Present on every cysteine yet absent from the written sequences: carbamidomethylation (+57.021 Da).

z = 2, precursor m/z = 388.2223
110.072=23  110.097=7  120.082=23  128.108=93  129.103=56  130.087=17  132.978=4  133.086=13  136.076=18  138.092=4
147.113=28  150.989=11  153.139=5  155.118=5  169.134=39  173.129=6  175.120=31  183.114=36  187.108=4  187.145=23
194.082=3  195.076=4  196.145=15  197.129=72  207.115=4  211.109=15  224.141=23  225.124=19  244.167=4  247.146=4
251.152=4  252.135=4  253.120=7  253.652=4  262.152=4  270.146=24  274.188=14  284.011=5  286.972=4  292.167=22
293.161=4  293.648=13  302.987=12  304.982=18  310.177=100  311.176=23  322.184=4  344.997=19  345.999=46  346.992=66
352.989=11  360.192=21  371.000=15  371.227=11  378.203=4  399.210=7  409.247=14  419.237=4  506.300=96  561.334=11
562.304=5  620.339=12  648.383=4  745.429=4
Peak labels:
ion	m/z
y1	147.11
y2	310.18
y3	409.25
y4	506.30
y4²⁺	253.65
y5	620.34
b2	270.15
y1-H2O	129.10
y1-NH3	130.09
y2-H2O	292.17
b2-H2O	252.14
b2-NH3	253.12
a1	128.11
internal-PVY	360.19
immonium Y	136.08
Putative peptide: (+42.01)-LNPVYK
Certainty: confident
Runners-up: nothing close
Mods: acetylation on the N-terminus | Calculated monoisotopic mass: 774.4276 Da | Error: +3.2 ppm | Matched intensity: 42% | Cleavages seen: 5 of 5 | Source protein: Peptidylprolyl isomerase domain and WD repeat-containing protein 1 (PPWD1, Q96BP3) | Position in protein: 231-236 | Taxon: Homo sapiens | Measured neutral mass: 774.430 Da | Residues the ladder does not order: none

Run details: Derived from Homo sapiens. Protease for the digest: trypsin. Fragmentation used: HCD.